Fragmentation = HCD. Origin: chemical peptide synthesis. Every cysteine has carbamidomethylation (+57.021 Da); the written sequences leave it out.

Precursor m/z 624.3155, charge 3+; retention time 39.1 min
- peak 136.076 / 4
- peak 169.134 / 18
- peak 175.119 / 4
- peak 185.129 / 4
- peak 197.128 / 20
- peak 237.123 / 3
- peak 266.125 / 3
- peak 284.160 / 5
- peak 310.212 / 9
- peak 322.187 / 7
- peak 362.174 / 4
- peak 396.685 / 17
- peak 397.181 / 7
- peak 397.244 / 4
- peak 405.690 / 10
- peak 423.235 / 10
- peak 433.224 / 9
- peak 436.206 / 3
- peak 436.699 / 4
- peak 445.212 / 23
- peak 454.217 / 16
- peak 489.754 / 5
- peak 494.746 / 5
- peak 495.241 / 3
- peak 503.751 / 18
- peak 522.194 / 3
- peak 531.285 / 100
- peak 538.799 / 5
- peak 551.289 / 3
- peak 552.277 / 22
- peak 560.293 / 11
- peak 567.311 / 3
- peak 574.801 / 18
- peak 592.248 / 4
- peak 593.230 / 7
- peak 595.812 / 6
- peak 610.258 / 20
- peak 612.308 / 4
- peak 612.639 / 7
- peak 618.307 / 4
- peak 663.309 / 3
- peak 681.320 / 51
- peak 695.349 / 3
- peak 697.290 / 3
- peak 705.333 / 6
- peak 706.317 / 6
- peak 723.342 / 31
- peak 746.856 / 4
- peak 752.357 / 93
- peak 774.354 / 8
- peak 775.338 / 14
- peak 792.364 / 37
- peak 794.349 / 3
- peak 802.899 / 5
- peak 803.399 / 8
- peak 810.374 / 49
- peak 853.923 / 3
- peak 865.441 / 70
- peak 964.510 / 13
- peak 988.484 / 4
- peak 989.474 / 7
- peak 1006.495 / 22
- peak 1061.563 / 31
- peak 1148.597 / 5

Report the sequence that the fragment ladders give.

Precursor: m/z 624.3155; charge: 3+; neutral mass: 1869.925 Da.

y ions read from the C-terminal end; the starting point is water plus a proton (19.018):
y1 175.119: +156.101 = R
y2 322.187: +147.068 = F
y3 423.235: +101.048 = T
y4 552.277: +129.042 = E
y5 681.320: +129.043 = E
y6 752.357: +71.037 = A
y7 865.441: +113.084 = L/I
y8 964.510: +99.069 = V
y9 1061.563: +97.053 = P
y10 1148.597: +87.034 = S
MH+ exceeds the last y ion by 722.33, corresponding to residues not identified by this step

b ladder, starting at 1.007 for a proton, read from the N-terminus:
b2 266.125: +265.118 = tentatively H + Q, order unknown
b(n) 610.258: +344.133 = residues not identified by this step
b(n) 723.342: +113.084 = L/I
b(n) 810.374: +87.032 = S
b(n) 1006.495: +196.121 = tentatively P + V, order unknown

Result: (265.118 Da)(344.133 Da)LSPVLAEETFR, incomplete where a mass is shown. L = Leu or Ile.

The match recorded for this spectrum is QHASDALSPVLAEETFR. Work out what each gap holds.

265.118: QH, 265.117 by calculation
344.133: ASDA, 344.133 by calculation
Whole peptide: calculated 1869.922 Da, measured 1869.925.

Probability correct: 0.99
Peak assignments:
m/z 169.134: internal-PV-CO
m/z 175.119: y1
m/z 185.129: internal-AL
m/z 197.128: internal-PV
m/z 266.125: b2
m/z 284.160: internal-SPV
m/z 310.212: internal-PVL
m/z 322.187: y2
m/z 362.174: b7^2
m/z 396.685: b8-H2O^2
m/z 397.181: b8-NH3^2
m/z 397.244: internal-LSPV
m/z 405.690: b8^2
m/z 423.235: y3
m/z 433.224: y7^2
m/z 445.212: b9-H2O^2
m/z 454.217: b9^2
m/z 494.746: b10-H2O^2
m/z 495.241: b10-NH3^2
m/z 503.751: b10^2
m/z 522.194: b5-NH3
m/z 531.285: y9^2
m/z 551.289: b11-H2O^2
m/z 552.277: y4
m/z 560.293: b11^2
m/z 574.801: y10^2
m/z 592.248: b6-H2O
m/z 593.230: b6-NH3
m/z 595.812: b12^2
m/z 610.258: b6
m/z 618.307: precursor-H2O^3
m/z 663.309: y5-H2O
m/z 681.320: y5
m/z 695.349: a7
m/z 705.333: b7-H2O
m/z 706.317: b7-NH3
m/z 723.342: b7
m/z 752.357: y6
m/z 792.364: b8-H2O
m/z 810.374: b8
m/z 865.441: y7
m/z 964.510: y8
m/z 988.484: b10-H2O
m/z 989.474: b10-NH3
m/z 1006.495: b10
m/z 1061.563: y9
m/z 1148.597: y10